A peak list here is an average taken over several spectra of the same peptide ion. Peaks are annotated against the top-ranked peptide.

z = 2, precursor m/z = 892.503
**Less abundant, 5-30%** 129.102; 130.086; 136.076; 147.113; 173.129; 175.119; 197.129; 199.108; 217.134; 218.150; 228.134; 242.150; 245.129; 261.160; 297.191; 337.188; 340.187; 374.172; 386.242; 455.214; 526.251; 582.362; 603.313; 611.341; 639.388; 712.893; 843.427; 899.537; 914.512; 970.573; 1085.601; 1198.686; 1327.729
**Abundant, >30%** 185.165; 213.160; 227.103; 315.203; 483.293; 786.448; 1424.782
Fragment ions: 483.293 y5; 315.203 y3; 213.160 b2; 185.165 a2; 227.103 int(PE); 786.448 y8; 1424.782 y14; 1085.601 y11; 455.214 int(PEID); 639.388 y7; 712.893 y14++; 199.108 int(PE-CO); 340.187 int(PEI); 147.113 y1; 1198.686 y12; 526.251 int(PEIDA); 899.537 y9; 970.573 y10; 129.102 y1-H2O; 374.172 int(FPE); 1327.729 y13; 197.129 int(VP); 261.160 int(LF); 245.129 int(FP); 130.086 y1-NH3; 218.150 y2; 386.242 y4; 297.191 y3-H2O; 217.134 int(FP-CO); 582.362 y6; 337.188 int(PAPA)
Candidates:
1) VLFPEIDALFGVPAPAK	0.99
Formula: C87H134N18O22; Monoisotopic mass: 1782.9920 Da; Explained intensity: 90%; Protein match: Multifunctional CCA protein (cca, P06961); Order not shown by the fragments: V1-L2

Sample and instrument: Taxon: Escherichia coli. Fragmentation was carried out by HCD.